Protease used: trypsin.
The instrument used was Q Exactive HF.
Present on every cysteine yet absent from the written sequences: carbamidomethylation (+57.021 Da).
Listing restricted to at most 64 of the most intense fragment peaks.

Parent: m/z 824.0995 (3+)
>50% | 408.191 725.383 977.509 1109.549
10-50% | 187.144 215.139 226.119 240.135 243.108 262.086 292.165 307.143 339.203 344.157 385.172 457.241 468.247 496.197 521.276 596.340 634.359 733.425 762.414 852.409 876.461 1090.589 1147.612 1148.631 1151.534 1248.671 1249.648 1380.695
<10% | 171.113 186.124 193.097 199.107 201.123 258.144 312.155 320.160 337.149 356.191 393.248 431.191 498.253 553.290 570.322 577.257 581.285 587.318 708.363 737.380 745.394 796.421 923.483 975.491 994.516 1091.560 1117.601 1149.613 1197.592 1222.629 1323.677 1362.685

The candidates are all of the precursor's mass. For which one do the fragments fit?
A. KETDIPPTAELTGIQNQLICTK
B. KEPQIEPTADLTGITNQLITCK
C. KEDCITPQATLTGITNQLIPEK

B - KEPQIEPTADLTGITNQLITCK.

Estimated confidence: confident
Peak assignments: 408.191 (y(3)); 1109.549 (b(10)); 977.509 (y(8)); 725.383 (b(6)); 521.276 (y(4)); 876.461 (y(7)); 307.143 (y(2)); 226.119 (internal-PQ); 385.172 (internal-PTAD); 468.247 (internal-EPQI); 1147.612 (y(10)); 634.359 (y(5)); 187.144 (internal-LT-CO); 1380.695 (b(13)); 339.203 (internal-PQI); 596.340 (b(5)); 457.241 (internal-ITNQ); 215.139 (internal-LT); 262.086 (internal-TC); 344.157 (internal-TNQ); 1248.671 (y(11)); 240.135 (b(2)-H2O); 1090.589 (y(9)); 762.414 (y(6)); 243.108 (internal-NQ); 1222.629 (b(11)); 708.363 (b(6)-NH3); 923.483 (b(8)); 745.394 (y(6)-NH3); 356.191 (internal-NQL); 199.107 (internal-PT); 498.253 (internal-PTADL); 1362.685 (b(13)-H2O); 258.144 (b(2)); 1323.677 (b(12)); 994.516 (b(9)); 171.113 (internal-GI)